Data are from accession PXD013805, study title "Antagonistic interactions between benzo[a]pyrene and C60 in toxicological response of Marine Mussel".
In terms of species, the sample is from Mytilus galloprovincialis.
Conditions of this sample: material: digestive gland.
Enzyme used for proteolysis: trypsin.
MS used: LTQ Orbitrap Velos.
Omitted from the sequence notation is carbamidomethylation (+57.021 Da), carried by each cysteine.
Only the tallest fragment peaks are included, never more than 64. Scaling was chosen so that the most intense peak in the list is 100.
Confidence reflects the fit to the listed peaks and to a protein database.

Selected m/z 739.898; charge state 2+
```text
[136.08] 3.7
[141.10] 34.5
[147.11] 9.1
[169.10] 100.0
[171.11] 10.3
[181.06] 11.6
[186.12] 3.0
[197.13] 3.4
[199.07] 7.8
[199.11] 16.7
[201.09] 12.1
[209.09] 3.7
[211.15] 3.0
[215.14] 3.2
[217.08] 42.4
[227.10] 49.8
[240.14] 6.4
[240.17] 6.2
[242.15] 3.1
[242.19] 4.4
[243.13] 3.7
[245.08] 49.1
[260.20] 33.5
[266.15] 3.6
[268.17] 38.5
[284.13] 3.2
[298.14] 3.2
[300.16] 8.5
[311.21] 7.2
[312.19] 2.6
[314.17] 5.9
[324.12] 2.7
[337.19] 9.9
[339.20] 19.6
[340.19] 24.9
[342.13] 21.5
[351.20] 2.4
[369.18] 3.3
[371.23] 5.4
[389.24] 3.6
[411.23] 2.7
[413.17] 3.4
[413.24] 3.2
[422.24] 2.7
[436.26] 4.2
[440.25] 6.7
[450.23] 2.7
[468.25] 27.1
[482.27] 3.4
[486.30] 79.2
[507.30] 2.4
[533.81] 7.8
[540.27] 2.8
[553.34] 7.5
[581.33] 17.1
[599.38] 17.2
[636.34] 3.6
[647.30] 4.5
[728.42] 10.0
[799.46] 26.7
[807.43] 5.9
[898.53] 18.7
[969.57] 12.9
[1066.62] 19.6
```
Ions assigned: 147.11 -> y1, 260.20 -> y2, 389.24 -> y3, 486.30 -> y4, 599.38 -> y5, 728.42 -> y6, 799.46 -> y7, 898.53 -> y8, 969.57 -> y9, 1066.62 -> y10, 533.81 -> y10^2, 245.08 -> b2, 342.13 -> b3, 413.17 -> b4, 242.19 -> y2-H2O, 371.23 -> y3-H2O, 324.12 -> b3-H2O, 217.08 -> a2, 141.10 -> internal PA-CO, 169.10 -> internal PA, 171.11 -> internal AV, 199.11 -> internal EP-CO, 201.09 -> internal AE, 209.09 -> internal EP-H2O, 211.15 -> internal LP, 215.14 -> internal EL-CO, 227.10 -> internal EP, 240.14 -> internal APA, 242.15 -> internal AVA, 243.13 -> internal EL, 266.15 -> internal PAP, 268.17 -> internal PAV, 298.14 -> internal EPA, 300.16 -> internal VAE, 314.17 -> internal AEL, 337.19 -> internal PAPA, 339.20 -> internal APAV, 340.19 -> internal ELP, 411.23 -> internal AELP, 413.24 -> internal VAEL, 436.26 -> internal PAPAV, 468.25 -> internal PAVAE, 507.30 -> internal PAPAVA, 581.33 -> internal PAVAEL
Top hit: DEPAPAVAELPEIK
Certainty: 99%
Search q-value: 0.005
Protein: Small subunit ribosomal protein S5e (MGAL_10B090487, A0A8B6CES0)
Protein's organism: Mytilus galloprovincialis
Precursor neutral mass: 1477.781 Da
Peptide ends: one end was not made by the enzyme